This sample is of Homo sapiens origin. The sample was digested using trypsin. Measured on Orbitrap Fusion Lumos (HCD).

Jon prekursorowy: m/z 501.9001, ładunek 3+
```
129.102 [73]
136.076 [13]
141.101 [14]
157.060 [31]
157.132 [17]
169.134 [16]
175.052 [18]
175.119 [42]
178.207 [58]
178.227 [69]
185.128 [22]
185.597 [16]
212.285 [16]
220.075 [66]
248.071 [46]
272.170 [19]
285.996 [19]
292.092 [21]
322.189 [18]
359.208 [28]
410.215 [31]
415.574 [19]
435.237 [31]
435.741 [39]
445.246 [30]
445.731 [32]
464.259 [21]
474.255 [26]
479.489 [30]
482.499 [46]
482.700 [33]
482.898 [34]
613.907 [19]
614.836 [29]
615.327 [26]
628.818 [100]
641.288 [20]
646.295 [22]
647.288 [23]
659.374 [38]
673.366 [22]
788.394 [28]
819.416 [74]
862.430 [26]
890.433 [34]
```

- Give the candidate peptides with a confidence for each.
  C[Carbamidomethyl]SPEK[GG]DGLGSSPR (99%)

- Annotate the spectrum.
  628.818 → y11 2+
220.075 → a2
248.071 → b2
175.119 → y1
359.208 → y3
788.394 → y8
673.366 → y7
641.288 → internal PEK[GG]DG
272.170 → y2

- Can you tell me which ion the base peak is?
  The ion y11 2+ gives the peak at m/z 628.818; it corresponds to the last 11 residues (PEKDGLGSSPR), charge 2+.

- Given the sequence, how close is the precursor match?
  Theoretical m/z 501.9001; mass error +0.1 ppm.